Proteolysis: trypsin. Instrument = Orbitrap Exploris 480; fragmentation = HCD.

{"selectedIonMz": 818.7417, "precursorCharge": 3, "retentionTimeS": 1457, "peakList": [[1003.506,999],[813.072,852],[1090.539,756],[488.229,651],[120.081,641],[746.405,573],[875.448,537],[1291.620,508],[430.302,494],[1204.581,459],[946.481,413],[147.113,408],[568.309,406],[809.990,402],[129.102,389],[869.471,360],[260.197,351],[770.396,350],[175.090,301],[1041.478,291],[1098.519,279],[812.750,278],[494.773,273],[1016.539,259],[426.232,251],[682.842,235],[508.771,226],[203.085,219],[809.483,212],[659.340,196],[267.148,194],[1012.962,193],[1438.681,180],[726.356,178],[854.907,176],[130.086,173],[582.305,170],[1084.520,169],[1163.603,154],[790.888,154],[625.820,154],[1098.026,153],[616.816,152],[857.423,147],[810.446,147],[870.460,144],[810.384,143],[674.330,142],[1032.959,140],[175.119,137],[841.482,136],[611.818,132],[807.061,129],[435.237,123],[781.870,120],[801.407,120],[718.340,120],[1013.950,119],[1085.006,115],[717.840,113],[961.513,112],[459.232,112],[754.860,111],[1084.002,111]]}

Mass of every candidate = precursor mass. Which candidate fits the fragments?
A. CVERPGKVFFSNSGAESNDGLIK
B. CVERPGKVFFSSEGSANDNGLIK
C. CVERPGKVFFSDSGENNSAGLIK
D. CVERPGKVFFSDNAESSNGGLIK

Choice A, CVERPGKVFFSNSGAESNDGLIK.

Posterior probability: 99%
Peaks accounted for: 147.113 y1+, 260.197 y2+, 430.302 y4+, 746.405 y7+, 875.448 y8+, 946.481 y9+, 1003.506 y10+, 1090.539 y11+, 1204.581 y12+, 1291.620 y13+, 1438.681 y14+, 203.085 b2+, 488.229 b4+, 770.396 b7+, 869.471 b8+, 435.237 b8++, 1016.539 b9+, 508.771 b9++, 1163.603 b10+, 582.305 b10++, 625.820 b11++, 682.842 b12++, 726.356 b13++, 854.907 b16++, 1012.962 b19++, 1041.478 b20++, 129.102 y1-H2O+, 130.086 y1-NH3+, 426.232 b8-H2O++, 616.816 b11-H2O++, 674.330 b12-NH3++, 717.840 b13-NH3++, 781.870 b15-NH3++, 1032.959 b20-NH3++, 175.090 a2+, 813.072 precursor-NH3+++, 120.081 imm(F), 718.340 b13-NH3++ 13C